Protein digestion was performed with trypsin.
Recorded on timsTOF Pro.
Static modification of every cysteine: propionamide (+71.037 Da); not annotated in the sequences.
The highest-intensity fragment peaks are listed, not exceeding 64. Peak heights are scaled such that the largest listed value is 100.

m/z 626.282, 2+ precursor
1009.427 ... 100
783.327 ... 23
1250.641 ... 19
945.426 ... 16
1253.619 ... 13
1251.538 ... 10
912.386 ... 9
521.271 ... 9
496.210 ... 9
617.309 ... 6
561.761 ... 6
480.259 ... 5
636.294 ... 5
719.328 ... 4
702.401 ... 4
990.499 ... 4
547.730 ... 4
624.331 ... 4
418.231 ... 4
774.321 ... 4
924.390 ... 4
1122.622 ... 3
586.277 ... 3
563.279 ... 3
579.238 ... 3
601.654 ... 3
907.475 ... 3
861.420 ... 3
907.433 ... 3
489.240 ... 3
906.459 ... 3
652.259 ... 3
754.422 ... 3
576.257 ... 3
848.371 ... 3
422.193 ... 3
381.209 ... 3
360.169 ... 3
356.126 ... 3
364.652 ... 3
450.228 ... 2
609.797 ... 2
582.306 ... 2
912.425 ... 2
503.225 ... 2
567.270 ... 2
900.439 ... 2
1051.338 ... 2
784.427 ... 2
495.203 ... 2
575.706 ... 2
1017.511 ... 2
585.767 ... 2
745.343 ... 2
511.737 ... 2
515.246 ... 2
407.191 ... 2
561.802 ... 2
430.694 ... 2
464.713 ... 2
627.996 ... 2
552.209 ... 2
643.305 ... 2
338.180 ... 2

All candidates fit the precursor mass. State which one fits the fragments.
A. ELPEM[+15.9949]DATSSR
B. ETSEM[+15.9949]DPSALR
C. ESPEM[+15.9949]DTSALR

A, peptide ELPEM[+15.9949]DATSSR. The number of matched b and y ions is 7 for A, 1 for B and 1 for C.

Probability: 0.99
Peak assignments:
450.228 y4
496.210 y9-H2O++
521.271 y5
561.761 y10++
636.294 y6
783.327 y7
848.371 y8-CH4SO
912.386 y8
945.426 y9-CH4SO
1009.427 y9